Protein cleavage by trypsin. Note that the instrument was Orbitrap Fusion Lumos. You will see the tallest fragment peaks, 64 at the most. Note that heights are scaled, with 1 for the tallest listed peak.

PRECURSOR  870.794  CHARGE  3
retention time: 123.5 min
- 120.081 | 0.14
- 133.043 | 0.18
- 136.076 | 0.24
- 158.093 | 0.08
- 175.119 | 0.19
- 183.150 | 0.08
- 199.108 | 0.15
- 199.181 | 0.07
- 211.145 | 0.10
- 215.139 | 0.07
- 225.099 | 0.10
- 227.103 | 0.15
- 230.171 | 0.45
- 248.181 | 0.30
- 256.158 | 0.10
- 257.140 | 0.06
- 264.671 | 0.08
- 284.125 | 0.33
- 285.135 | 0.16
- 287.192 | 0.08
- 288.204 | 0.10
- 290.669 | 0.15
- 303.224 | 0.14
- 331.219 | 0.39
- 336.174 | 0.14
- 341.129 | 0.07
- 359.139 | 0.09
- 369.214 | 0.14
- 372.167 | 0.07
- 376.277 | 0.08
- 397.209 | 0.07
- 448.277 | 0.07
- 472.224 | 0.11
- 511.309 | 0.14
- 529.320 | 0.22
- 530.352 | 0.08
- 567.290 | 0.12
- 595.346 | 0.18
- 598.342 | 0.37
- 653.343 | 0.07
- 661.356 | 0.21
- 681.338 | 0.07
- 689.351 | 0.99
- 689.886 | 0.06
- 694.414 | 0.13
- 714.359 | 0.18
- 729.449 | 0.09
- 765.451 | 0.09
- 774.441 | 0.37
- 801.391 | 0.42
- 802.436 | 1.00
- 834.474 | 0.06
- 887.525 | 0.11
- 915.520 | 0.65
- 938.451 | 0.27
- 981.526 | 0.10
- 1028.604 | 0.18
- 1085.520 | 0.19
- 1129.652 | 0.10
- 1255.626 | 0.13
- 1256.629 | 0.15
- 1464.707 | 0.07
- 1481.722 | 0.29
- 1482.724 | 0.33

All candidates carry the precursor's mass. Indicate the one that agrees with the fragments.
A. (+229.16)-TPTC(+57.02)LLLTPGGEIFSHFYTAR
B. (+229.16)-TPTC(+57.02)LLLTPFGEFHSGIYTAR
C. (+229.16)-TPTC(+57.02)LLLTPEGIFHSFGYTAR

Candidate C.

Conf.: 99%
Fragment ions: y1 = 175.119; y5 = 567.290; y6 = 714.359; y7 = 801.391; y8 = 938.451; y9 = 1085.520; y11 = 1255.626; y13 = 1481.722; b1 = 331.219; b3 = 529.320; b4 = 689.351; b5 = 802.436; b6 = 915.520; b7 = 1028.604; b8 = 1129.652; y1-NH3 = 158.093; y13-NH3 = 1464.707; b3-H2O = 511.309; a1 = 303.224; a4 = 661.356; a5 = 774.441; a6 = 887.525; internal-PT = 199.108; internal-LT = 215.139; internal-HS = 225.099; internal-PE = 227.103; internal-FH-CO = 257.140; internal-PEG = 284.125; internal-FH = 285.135; internal-PTC(+57.02)-H2O = 341.129; internal-PTC(+57.02) = 359.139; internal-FHS = 372.167; internal-PEGI = 397.209; internal-PTC(+57.02)L = 472.224; internal-PEGIFH = 681.338; imm(F) = 120.081; imm(C(cam)) = 133.043; imm(Y) = 136.076; tag ion = 230.171; y11 M+1 = 1256.629; y13 M+1 = 1482.724